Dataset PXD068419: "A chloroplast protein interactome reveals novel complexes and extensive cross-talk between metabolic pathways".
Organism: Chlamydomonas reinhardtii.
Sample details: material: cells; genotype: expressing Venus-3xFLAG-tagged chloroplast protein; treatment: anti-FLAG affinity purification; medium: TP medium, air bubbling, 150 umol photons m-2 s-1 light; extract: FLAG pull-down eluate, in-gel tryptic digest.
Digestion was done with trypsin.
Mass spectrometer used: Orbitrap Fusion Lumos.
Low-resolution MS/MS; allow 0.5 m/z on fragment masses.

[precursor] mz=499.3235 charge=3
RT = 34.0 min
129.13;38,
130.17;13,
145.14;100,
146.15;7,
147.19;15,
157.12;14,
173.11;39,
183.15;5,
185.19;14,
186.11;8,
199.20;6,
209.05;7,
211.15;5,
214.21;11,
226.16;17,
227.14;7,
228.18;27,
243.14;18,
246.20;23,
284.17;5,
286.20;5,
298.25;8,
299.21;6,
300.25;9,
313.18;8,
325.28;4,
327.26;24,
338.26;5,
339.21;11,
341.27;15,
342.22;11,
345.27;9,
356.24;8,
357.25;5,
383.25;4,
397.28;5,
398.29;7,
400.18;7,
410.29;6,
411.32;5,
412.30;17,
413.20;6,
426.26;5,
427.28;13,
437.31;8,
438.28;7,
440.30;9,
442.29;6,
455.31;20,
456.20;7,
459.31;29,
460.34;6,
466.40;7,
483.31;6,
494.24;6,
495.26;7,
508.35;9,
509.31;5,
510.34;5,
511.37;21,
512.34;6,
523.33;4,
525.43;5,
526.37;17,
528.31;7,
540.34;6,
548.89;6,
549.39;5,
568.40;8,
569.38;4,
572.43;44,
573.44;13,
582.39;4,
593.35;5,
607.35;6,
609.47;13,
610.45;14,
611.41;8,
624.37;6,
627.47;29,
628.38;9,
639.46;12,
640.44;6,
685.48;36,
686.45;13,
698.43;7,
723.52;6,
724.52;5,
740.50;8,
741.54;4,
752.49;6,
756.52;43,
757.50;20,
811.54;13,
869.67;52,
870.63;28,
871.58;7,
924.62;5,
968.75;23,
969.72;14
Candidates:
#1 TALNKVLALLNVVK, 0.99
Modified residues: none
Precursor mass error: -0.7 ppm
Explained intensity: 56%
Cleavages seen: 12 of 13
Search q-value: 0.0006
Protein match: Small ribosomal subunit protein uS2c (rps2, A0A218N8X3)
Position in protein: 687-700
Order taken from the database: T1-A2
Identified fragments: {"129.13": "y(1)-H2O", "145.14": "a(2)", "147.19": "y(1)", "173.11": "b(2)", "228.18": "y(2)-H2O", "246.20": "y(2)", "286.20": "b(3)", "327.26": "y(3)-H2O", "345.27": "y(3)", "383.25": "b(4)-NH3", "400.18": "b(4)", "459.31": "y(4)", "460.34": "y(4) isotope", "528.31": "b(5)", "548.89": "y(10)++", "572.43": "y(5)", "573.44": "y(5) isotope", "609.47": "b(6)-H2O", "627.47": "b(6)", "628.38": "b(6) isotope", "685.48": "y(6)", "686.45": "y(6) isotope", "740.50": "b(7)", "741.54": "b(7) isotope", "756.52": "y(7)", "757.50": "y(7) isotope", "811.54": "b(8)", "869.67": "y(8)", "870.63": "y(8) isotope", "924.62": "b(9)", "968.75": "y(9)", "969.72": "y(9) isotope"}